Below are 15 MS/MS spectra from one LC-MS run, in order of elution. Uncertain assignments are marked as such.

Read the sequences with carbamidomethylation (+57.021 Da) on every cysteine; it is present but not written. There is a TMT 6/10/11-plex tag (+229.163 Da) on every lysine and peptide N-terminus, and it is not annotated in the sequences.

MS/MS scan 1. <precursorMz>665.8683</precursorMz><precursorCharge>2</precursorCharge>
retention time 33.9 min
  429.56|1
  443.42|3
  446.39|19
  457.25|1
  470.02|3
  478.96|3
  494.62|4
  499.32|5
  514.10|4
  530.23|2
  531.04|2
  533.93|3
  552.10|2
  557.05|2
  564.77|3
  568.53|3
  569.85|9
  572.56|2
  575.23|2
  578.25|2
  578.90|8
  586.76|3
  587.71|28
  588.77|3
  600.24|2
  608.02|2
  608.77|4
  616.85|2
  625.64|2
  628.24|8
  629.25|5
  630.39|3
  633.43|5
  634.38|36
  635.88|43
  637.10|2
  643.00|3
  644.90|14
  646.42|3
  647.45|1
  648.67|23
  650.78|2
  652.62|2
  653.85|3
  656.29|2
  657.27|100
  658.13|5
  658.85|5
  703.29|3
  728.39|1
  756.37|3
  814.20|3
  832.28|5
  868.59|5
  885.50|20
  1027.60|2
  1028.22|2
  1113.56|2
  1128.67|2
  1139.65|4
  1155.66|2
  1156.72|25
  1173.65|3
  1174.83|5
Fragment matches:
ion	m/z
y4	446.39
b2	499.32
b8-H2O 2+	569.85
b8 2+	578.90
b3	628.24
p-H2O 2+	657.27
y6	703.29
b4	756.37
y7	832.28
b5-NH3	868.59
b5	885.50
b7	1027.60
b8-NH3	1139.65
b8	1156.72
Peptide call: LREQEAAER (prob. 95%)
Calculated monoisotopic mass: 1329.7204 Da; From protein: Cilia- and flagella-associated protein 45 (PAPYR_4908, A0ABQ8UL05)

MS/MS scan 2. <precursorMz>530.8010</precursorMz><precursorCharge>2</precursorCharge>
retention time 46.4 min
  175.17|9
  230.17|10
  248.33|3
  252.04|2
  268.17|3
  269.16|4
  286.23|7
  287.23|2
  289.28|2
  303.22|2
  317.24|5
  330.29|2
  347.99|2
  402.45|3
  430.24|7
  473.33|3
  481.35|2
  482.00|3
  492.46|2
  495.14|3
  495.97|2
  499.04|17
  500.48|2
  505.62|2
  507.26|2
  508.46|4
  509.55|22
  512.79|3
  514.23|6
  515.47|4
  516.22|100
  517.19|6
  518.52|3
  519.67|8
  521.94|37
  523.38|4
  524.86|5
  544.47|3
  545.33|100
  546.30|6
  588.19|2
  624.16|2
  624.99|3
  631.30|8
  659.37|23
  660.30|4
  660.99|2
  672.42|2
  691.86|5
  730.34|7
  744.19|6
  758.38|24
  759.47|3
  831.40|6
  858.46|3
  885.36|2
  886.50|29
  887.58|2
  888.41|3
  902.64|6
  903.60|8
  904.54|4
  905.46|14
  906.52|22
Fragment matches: -
Peptide call: no confident match

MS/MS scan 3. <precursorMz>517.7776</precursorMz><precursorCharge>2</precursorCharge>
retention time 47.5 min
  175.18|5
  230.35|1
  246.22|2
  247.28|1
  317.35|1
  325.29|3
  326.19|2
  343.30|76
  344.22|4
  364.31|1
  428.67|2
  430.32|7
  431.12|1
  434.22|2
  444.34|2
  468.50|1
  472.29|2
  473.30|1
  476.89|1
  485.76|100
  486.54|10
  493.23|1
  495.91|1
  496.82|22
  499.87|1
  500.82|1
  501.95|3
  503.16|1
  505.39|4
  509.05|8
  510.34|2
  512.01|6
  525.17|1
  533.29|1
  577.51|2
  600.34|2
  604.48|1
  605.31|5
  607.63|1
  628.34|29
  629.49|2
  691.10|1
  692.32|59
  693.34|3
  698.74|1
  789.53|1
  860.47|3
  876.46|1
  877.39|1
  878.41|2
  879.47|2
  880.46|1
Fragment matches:
ion	m/z
y1	175.18
y3-H2O	325.29
y3	343.30
b2	430.32
b2 isotope	431.12
p-H2O 2+	509.05
y5	605.31
b4	692.32
b4 isotope	693.34
b6	860.47
Peptide call: SLM[Oxidation]DPAR (prob. 80%); else something unlisted (prob. 20%)

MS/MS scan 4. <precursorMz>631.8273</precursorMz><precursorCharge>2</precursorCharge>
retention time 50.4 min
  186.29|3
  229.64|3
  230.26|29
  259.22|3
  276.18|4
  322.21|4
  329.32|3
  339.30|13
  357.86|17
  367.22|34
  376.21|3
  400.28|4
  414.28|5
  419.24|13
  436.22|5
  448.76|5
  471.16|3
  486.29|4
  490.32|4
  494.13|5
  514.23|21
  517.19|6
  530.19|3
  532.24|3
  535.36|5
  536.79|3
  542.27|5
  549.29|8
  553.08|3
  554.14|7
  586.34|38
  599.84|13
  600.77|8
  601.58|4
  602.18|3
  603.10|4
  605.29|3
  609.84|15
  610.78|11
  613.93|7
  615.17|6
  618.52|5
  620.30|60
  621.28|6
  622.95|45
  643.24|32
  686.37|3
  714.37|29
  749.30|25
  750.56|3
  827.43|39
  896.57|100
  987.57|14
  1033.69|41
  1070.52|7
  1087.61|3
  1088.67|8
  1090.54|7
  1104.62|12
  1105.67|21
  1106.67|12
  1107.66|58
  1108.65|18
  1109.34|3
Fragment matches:
ion	m/z
y2-NH3	259.22
y2	276.18
a1	339.30
b4 2+	357.86
b1	367.22
y3-NH3	419.24
y3	436.22
y7 2+	448.76
a2	486.29
b2	514.23
y4-NH3	532.24
y4	549.29
y5-H2O	602.18
y5	620.30
y5 isotope	621.28
p-H2O 2+	622.95
b3	643.24
a4	686.37
b4	714.37
y6	749.30
b5	827.43
y7	896.57
b6	987.57
b7-H2O	1070.52
b7	1088.67
Peptide call: HFEAICTR (prob. 95%)
Calculated monoisotopic mass: 1261.6440 Da; From protein: Dynein heavy chain 8 (PAPYR_5947, A0ABQ8ULL9)

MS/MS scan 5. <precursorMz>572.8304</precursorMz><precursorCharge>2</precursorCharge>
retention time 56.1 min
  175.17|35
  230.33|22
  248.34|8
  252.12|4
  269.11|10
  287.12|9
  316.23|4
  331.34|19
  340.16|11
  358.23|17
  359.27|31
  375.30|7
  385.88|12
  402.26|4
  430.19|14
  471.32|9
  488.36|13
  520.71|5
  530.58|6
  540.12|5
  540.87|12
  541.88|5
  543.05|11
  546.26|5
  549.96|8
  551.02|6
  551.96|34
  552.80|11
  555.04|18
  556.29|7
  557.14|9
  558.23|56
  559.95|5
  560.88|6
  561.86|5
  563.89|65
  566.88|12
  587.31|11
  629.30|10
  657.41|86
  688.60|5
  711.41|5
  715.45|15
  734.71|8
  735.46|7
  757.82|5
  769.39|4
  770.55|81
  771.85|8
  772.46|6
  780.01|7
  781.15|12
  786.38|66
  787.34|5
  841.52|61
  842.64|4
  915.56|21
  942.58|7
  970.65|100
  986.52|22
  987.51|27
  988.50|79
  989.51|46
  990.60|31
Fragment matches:
ion	m/z
y1	175.17
y2-NH3	287.12
a1	331.34
y3-NH3 or y6 2+	358.23
b1	359.27
y3	375.30
a2	402.26
b2	430.19
y4-NH3	471.32
y4	488.36
b3	558.23
p-H2O 2+	563.89
y5	587.31
b4	657.41
y6	715.45
y7-NH3	769.39
b5	770.55
y7	786.38
y7 isotope	787.34
b6	841.52
b6 isotope	842.64
a7	942.58
b7	970.65
Peptide call: EAQVLAER (prob. 98%)
Calculated monoisotopic mass: 1143.6451 Da; From protein: Protein HGH1 homolog (PAPYR_6532, A0ABQ8UF01)

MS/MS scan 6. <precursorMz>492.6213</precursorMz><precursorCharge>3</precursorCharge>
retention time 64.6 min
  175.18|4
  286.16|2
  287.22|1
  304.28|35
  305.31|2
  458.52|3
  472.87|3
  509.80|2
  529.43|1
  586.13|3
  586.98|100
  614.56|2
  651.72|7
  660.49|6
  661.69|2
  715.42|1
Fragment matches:
ion	m/z
y1	175.18
y2	304.28
b2	458.52
b4 2+	472.87
b6 2+	586.98
b7 2+	651.72
Peptide call: IDKELDER (prob. 98%)
Calculated monoisotopic mass: 1474.8397 Da; From protein: Splicing factor 3B subunit 1 (PAPYR_8983, A0ABQ8UF48)

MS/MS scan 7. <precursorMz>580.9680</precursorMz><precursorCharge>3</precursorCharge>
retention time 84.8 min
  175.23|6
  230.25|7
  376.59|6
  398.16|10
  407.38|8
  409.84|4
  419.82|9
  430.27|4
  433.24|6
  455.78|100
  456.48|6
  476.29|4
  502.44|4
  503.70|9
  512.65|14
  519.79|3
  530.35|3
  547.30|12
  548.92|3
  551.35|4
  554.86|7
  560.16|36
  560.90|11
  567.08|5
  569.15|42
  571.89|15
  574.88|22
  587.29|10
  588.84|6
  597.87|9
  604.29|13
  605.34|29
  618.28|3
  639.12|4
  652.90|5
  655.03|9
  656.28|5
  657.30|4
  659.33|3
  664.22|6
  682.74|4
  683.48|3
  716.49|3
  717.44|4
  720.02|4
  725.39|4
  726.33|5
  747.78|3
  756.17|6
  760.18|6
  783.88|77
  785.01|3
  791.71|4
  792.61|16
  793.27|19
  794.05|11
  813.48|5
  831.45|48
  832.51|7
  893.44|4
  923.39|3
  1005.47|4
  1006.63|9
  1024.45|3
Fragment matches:
ion	m/z
y1	175.23
b4 2+	398.16
y7-H2O 2+	407.38
b5 2+ or y11 3+	455.78
b2	476.29
b7-H2O 2+ or b7-NH3 2+	560.16
b7 2+	569.15
y5-H2O	587.29
y5	605.34
b9 2+	652.90
y11 2+	682.74
b11 2+	783.88
y7	831.45
y7 isotope	832.51
b5-NH3	893.44
Peptide call: FVYRDPEPAFDR (prob. 95%)
Calculated monoisotopic mass: 1739.8834 Da; From protein: Structural maintenance of chromosomes protein (PAPYR_5151, A0ABQ8UIM5)

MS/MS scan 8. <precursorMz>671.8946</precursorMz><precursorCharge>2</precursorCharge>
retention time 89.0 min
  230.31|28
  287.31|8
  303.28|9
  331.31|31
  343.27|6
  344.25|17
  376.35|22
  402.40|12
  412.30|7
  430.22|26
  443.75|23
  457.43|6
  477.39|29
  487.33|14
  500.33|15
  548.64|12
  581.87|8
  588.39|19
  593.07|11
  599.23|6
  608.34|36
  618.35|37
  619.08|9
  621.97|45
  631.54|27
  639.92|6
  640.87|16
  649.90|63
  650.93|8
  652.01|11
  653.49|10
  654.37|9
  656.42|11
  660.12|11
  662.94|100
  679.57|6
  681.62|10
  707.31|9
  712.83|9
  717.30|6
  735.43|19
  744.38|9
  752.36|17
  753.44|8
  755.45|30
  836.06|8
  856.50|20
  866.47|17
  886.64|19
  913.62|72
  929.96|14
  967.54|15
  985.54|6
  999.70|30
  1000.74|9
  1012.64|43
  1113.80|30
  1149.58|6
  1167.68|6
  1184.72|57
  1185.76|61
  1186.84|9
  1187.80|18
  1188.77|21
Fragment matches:
ion	m/z
a1	303.28
b1	331.31
y1	376.35
a2	402.40
b2-H2O	412.30
b2	430.22
y6 2+	457.43
y2	477.39
b3	487.33
b4	588.39
y3	608.34
p-H2O 2+	662.94
b5-H2O	717.30
b5	735.43
y4	755.45
y5	856.50
b6	866.47
y6	913.62
b7	967.54
y7	1012.64
Peptide call: TVGTFMTK (prob. 98%)
Calculated monoisotopic mass: 1341.7732 Da; From protein: DNA double-strand break repair Rad50 ATPase (PAPYR_5885, A0ABQ8UKV2)

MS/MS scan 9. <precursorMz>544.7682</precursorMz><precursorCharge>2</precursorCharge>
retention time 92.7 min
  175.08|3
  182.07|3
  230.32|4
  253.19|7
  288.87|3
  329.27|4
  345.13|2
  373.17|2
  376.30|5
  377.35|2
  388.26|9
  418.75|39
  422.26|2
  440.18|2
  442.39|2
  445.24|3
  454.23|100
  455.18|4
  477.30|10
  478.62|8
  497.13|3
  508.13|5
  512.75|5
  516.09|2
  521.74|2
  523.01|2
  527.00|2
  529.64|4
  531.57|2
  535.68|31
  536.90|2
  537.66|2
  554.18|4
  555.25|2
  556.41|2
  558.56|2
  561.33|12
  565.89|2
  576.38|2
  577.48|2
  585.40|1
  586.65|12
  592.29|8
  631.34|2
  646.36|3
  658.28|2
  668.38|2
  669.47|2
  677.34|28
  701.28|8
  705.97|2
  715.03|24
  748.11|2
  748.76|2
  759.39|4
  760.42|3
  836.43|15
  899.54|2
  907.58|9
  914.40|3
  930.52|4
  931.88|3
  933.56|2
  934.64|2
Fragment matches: -
Peptide call: unknown

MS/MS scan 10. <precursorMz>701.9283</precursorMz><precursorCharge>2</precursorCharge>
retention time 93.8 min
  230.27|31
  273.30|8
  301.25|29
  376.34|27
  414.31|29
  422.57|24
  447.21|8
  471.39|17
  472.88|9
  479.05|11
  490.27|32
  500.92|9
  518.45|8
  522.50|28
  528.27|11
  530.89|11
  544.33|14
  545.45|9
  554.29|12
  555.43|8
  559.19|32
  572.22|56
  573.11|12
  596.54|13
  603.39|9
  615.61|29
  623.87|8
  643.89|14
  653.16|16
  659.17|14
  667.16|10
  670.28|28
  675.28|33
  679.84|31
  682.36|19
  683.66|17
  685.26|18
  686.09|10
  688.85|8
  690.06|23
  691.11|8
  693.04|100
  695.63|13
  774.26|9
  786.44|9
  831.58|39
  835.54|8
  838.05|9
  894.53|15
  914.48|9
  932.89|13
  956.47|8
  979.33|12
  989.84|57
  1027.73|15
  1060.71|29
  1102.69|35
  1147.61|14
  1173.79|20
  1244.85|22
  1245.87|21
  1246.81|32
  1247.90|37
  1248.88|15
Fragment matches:
ion	m/z
a1	273.30
b1	301.25
y1	376.34
b2	414.31
b3	471.39
y2	490.27
b4-H2O	554.29
y3	603.39
p-H2O 2+	693.04
y5	831.58
y7	989.84
b8	1027.73
y8	1102.69
Peptide call: ALGTMPLNK (prob. 90%)
Calculated monoisotopic mass: 1401.8420 Da; From protein: NAD P-binding protein (PAPYR_527, A0ABQ8UTU0)

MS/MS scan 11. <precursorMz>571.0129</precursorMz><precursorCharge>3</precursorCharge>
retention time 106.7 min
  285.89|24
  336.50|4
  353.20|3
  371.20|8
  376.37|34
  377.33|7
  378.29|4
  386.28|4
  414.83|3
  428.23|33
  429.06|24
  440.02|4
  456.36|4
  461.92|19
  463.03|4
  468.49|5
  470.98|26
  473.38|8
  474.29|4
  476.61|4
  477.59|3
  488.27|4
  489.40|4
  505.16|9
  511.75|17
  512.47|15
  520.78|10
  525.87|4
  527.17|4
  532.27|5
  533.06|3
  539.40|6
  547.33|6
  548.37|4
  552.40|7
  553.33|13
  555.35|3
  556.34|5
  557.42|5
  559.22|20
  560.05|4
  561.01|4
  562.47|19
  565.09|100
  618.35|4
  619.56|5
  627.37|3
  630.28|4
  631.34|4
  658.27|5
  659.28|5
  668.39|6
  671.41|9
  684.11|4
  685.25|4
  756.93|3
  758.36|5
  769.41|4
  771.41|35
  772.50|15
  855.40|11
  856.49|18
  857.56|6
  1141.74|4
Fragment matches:
ion	m/z
y3 2+	285.89
y1	376.37
y1 isotope	377.33
y2-NH3	456.36
y7-H2O 2+	461.92
y7 2+	470.98
y2	473.38
b8-H2O 2+	511.75
b8 2+	520.78
y3-H2O	552.40
y3-NH3	553.33
b9-H2O 2+	562.47
p-H2O 3+	565.09
b4	658.27
b11 2+	668.39
y4	671.41
b5	771.41
b5 isotope	772.50
b9	1141.74
Peptide call: SMPIIPTATPPK (prob. 85%); else something unlisted (prob. 15%)
Calculated monoisotopic mass: 1710.0156 Da; From protein: Uncharacterized protein (PAPYR_4589, A0ABQ8UQA8)

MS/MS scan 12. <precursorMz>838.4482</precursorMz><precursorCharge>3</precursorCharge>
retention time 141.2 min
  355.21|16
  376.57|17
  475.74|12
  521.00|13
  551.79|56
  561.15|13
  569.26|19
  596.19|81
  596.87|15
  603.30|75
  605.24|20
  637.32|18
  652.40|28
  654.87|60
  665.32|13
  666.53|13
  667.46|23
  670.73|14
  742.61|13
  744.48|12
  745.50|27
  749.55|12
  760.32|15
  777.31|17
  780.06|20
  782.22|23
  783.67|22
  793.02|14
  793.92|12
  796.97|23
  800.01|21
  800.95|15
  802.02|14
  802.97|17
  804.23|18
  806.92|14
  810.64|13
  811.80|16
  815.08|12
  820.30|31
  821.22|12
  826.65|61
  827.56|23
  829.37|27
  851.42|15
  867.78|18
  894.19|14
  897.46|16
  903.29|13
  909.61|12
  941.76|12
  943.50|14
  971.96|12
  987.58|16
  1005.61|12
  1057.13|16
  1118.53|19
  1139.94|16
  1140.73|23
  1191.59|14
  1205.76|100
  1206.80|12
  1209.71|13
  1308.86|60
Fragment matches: -
Peptide call: unidentified

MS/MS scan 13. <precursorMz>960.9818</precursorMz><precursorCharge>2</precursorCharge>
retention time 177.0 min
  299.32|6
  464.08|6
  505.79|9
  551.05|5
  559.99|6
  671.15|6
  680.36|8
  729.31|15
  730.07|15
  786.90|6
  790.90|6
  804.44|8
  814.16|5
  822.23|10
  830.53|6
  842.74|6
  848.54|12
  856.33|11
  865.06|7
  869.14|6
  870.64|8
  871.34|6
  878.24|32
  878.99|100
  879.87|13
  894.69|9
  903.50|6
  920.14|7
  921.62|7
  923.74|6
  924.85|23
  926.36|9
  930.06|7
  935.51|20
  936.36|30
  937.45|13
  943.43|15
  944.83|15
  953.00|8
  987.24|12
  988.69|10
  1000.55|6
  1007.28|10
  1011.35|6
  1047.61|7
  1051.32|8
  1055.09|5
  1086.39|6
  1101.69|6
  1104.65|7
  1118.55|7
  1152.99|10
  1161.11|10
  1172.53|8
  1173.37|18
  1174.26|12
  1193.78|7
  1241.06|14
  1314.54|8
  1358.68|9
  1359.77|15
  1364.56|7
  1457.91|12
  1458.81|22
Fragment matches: -
Peptide call: unidentified

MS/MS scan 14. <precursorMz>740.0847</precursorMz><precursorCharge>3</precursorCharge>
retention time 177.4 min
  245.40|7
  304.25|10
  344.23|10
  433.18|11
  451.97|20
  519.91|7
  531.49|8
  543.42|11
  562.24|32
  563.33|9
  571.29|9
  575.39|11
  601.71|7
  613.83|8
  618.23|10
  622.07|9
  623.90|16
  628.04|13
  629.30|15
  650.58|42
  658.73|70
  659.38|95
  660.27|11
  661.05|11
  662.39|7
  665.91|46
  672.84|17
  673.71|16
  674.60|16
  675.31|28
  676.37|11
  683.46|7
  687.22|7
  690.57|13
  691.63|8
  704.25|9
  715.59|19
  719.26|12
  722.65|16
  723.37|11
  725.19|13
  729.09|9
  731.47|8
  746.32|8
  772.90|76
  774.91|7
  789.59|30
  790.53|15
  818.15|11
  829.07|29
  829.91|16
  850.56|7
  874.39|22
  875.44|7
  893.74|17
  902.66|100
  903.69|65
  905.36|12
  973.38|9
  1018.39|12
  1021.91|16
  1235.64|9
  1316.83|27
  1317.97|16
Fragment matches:
ion	m/z
y2	304.25
y3	433.18
b3	543.42
y4	562.24
y4 isotope	563.33
y11 2+	658.73
a4	662.39
b10 2+	672.84
y5	675.31
y5 isotope	676.37
b4	690.57
y12 2+	715.59
y6	746.32
b12 2+	772.90
b5	789.59
b5 isotope	790.53
b13 2+	829.07
y7	874.39
y7 isotope	875.44
b14 2+	893.74
b6	902.66
b6 isotope	903.69
y8	973.38
Peptide call: TLVFVLPM[Oxidation]VVQALEEER (prob. 99%)
Calculated monoisotopic mass: 2217.2282 Da; From protein: RNA helicase (PAPYR_702, A0ABQ8UW72)

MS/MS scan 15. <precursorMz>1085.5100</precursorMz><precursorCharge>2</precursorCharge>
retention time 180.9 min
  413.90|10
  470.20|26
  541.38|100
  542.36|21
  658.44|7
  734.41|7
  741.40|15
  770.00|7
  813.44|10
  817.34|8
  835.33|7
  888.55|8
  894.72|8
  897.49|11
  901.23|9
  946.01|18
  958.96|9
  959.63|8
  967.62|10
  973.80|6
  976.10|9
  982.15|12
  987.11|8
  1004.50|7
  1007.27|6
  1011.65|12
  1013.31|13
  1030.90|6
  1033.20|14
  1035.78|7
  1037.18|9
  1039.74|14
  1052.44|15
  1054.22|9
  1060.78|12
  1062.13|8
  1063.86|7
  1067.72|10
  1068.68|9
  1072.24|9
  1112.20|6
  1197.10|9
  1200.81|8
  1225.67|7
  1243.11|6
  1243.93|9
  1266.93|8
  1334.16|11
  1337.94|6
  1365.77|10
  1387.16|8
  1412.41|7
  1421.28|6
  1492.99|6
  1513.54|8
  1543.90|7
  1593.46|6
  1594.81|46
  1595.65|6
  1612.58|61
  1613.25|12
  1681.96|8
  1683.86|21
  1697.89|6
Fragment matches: -
Peptide call: none found

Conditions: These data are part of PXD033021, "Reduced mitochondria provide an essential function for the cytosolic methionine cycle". Sample from Paratrimastix pyriformis. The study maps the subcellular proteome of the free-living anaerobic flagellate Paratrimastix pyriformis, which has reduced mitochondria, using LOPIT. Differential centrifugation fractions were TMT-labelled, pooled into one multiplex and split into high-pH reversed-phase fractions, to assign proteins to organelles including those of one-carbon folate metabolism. Differential centrifugation fractions (9 pellets plus cytosol); SP3 trypsin digestion; TMT10plex labelling; pooled and high-pH reversed-phase fractionated into 8 fractions; nanoLC on 50 cm EASY-Spray column, Orbitrap Fusion SPS-MS3. Sample conditions: material: cells; tmt channels: differential centrifugation subcellular fractions (LOPIT). Digestion was done with trypsin. Acquisition details: instrument Orbitrap Fusion, fragmentation CID. MS2 resolution: low (0.5 m/z tolerance).